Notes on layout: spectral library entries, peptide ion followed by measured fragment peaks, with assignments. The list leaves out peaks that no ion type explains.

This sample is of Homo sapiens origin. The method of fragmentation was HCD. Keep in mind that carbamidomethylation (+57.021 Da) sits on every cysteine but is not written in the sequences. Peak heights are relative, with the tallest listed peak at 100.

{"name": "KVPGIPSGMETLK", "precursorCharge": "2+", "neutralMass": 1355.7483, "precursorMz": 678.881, "peakList": [[127.087,5,"int PG-CO"],[129.102,56,"y1-H2O"],[147.113,2,"y1"],[155.081,52,"int PG"],[210.160,3,"b2-H2O"],[228.170,6,"b2"],[268.165,28,"int PGI"],[361.244,5,"y3"],[373.153,2,"int PSGM"],[431.721,8,"y8++"],[478.301,1,"b5-NH3"],[488.264,1,"y9++"],[490.285,1,"y4"],[502.194,5,"int PSGME"],[565.300,11,"y11++"],[603.242,3,"int PSGMET"],[621.331,1,"y5"],[765.382,5,"y7"],[844.422,6,"y8-H2O"],[862.432,100,"y8"],[975.516,3,"y9"],[1032.539,7,"y10"],[1111.573,3,"y11-H2O"],[1129.591,36,"y11"]]}
How sure: 99%

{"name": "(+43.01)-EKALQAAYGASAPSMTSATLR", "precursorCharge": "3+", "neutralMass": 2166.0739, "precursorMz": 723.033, "peakList": [[136.076,22,"imm. Y"],[157.098,2,"int PS-CO"],[175.119,5,"y1"],[185.092,4,"int PS"],[221.093,4,"int YG"],[292.130,4,"int AYG"],[342.688,4,"b6++"],[372.188,2,"b3"],[378.207,5,"b7++"],[389.250,2,"y3"],[434.203,2,"int QAAY"],[459.740,4,"b8++"],[460.290,2,"y4"],[473.245,4,"y9-H2O++"],[479.739,2,"b9-NH3++"],[482.252,30,"y9++"],[485.275,5,"b4"],[488.250,9,"b9++"],[517.770,3,"y10++"],[523.768,3,"b10++"],[547.322,7,"y5"],[558.280,7,"b11-H2O++"],[567.279,2,"b11++"],[613.334,5,"b5"],[648.370,13,"y6"],[684.373,6,"b6"],[737.397,2,"b7-H2O"],[738.383,3,"b7-NH3"],[755.408,20,"b7"],[779.407,10,"y7"],[848.431,2,"y8-H2O"],[866.444,14,"y8"],[900.456,2,"b8-H2O"],[918.471,7,"b8"],[945.487,5,"y9-H2O"],[963.495,100,"y9"],[975.491,6,"b9"],[1034.533,9,"y10"],[1046.529,3,"b10"],[1115.552,3,"b11-H2O"],[1121.564,11,"y11"],[1133.563,2,"b11"],[1186.592,3,"b12-H2O"],[1192.605,2,"y12"],[1204.603,6,"b12"],[1249.624,5,"y13"]]}
How sure: 99%